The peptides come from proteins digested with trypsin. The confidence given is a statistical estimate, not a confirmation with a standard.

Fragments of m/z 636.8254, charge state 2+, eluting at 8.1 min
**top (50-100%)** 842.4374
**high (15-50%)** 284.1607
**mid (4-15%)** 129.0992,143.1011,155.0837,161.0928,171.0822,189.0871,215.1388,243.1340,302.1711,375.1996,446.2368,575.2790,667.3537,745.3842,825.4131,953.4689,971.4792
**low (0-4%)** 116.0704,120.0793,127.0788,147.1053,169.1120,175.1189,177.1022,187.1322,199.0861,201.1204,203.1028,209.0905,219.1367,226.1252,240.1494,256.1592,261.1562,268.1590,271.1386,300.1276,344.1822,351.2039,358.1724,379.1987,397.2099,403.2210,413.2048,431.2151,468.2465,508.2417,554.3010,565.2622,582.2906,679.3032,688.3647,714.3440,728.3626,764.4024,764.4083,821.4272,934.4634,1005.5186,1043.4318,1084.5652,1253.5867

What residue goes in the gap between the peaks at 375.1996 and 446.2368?
That is a gap of 71.0372, so it matches alanine (A) (residue mass 71.0371).

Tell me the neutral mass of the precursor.
Subtract 1.00728 from the m/z and multiply the result by 2: 1271.636 Da.

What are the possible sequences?
1. STIEPGIEANNK: firm

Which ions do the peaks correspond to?
y8 at 842.4374 | b3-H2O at 284.1607 | y8-NH3 at 825.4131 | b2 at 189.0871 | y7 at 745.3842 | y5 at 575.2790 | y9 at 971.4792 | y9-H2O at 953.4689 | y4 at 446.2368 | IE internal at 243.1340 | TI internal at 215.1388 | a2 at 161.0928 | b3 at 302.1711 | y3 at 375.1996 | y10 at 1084.5652 | IEPG internal at 397.2099 | b4 at 431.2151 | PGIEAN internal at 582.2906 | y6 at 688.3647 | PGIEA internal at 468.2465 | b4-H2O at 413.2048 | y2 at 261.1562 | a4 at 403.2210 | y7-NH3 at 728.3626 | y3-NH3 at 358.1724 | TIE internal at 344.1822

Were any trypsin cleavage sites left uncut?
Count: 0.

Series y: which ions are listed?
y2, y3, y4, y5, y6, y7, y8, y9 and y10.

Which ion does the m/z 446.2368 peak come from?
The peak at m/z 446.2368 is y4: the last 4 residues (ANNK), charge 1+.

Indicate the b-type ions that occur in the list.
b2, b3 and b4.